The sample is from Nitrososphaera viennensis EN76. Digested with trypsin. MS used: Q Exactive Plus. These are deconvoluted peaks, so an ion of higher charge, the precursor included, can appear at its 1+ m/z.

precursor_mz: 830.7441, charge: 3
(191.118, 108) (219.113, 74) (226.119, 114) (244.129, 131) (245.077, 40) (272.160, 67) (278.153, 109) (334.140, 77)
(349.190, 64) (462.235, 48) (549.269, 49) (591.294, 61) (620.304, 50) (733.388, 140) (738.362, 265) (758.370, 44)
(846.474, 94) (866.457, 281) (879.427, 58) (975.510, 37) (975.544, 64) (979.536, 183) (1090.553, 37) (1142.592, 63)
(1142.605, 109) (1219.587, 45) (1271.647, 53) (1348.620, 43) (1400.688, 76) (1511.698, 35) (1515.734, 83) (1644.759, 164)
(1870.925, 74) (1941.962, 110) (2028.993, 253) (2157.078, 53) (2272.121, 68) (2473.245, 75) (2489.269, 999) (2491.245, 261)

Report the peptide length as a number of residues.
Residues: 21.

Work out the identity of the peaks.
y2 +MK 278.153, y3 +A 349.190, y5 +NQ 591.294, y6 +F 738.362, y7 +K 866.457, y8 +L 979.536, y9 +Y 1142.605, y10 +E 1271.647, y11 +E 1400.688, y13 +ED 1644.759, y14^2 +I 879.427, y15 +L 1870.925, y16 +A 1941.962, y17 +S 2028.993, y18 +K 2157.078, y19 +D 2272.121, b2 +FA 219.113, b3 +D 334.140, b4 +K 462.235, b5 +S 549.269, b6 +A 620.304, b7 +L 733.388, b8 +I 846.474, b9 +E 975.510, b11 +DE 1219.587, b12 +E 1348.620, b13 +Y 1511.698, a2 191.118, int. DK 244.129, int. ED 245.077, int. SAL 272.160

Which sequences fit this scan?
FADKSALIEDEEYLKFNQAMK
Posterior probability: 0.99
Other contenders: none close

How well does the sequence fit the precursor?
The m/z should be 830.7456 in theory, so the error is -1.7 ppm.